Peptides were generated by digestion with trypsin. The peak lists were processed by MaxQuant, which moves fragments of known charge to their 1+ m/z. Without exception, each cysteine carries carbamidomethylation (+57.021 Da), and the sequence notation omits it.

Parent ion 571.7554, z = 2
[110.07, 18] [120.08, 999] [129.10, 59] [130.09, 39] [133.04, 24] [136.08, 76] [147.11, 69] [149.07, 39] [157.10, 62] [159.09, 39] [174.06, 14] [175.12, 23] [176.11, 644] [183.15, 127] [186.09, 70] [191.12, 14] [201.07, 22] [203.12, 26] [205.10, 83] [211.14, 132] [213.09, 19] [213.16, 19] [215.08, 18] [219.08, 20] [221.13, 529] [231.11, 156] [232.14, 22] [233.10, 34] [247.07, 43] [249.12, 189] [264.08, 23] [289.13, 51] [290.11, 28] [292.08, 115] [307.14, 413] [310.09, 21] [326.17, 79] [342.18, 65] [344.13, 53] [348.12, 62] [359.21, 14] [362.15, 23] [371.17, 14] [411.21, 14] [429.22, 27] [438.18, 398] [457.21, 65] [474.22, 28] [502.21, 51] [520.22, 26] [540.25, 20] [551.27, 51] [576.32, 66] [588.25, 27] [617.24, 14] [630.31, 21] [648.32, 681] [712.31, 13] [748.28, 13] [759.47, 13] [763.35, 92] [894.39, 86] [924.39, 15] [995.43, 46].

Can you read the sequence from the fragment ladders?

The precursor's neutral mass is 1141.496 Da, given m/z 571.7554 and charge 2+.

Beginning at water plus a proton (19.018), read the y ions from the C-terminus:
y1 147.11: +128.09 = K
y2 307.14: +160.03 = C(+57.02)
y3 438.18: +131.04 = M
y4 551.27: +113.09 = L/I
y5 648.32: +97.05 = P
y6 763.35: +115.03 = D
y7 894.39: +131.04 = M
y8 995.43: +101.04 = T
MH+ minus the last y ion: 147.07 = F

Result: FTMDPIMCK, 1141.497 Da (calculated). Caveat: nothing in these steps tells L from I.

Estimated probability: 99%
Fragment annotation: immonium F (120.08), y1-H2O (129.10), y1-NH3 (130.09), immonium C(cam) (133.04), y1 (147.11), int. PI-CO (183.15), int. TM-CO (205.10), int. PI (211.14), int. DP (213.09), int. TM-H2O (215.08), int. MD-CO (219.08), a2 (221.13), b2-H2O (231.11), int. TM (233.10), int. MD (247.07), b2 (249.12), int. MC-CO (264.08), y2-H2O (289.13), y2-NH3 (290.11), int. MC (292.08), y2 (307.14), int. DPI (326.17), int. PIM (342.18), int. MDP (344.13), int. TMD (348.12), b3-H2O (362.15), y3 (438.18), int. MDPI (457.21), int. PIMC (502.21), y4 (551.27), y5 (648.32), y6 (763.35), y7 (894.39), y8 (995.43)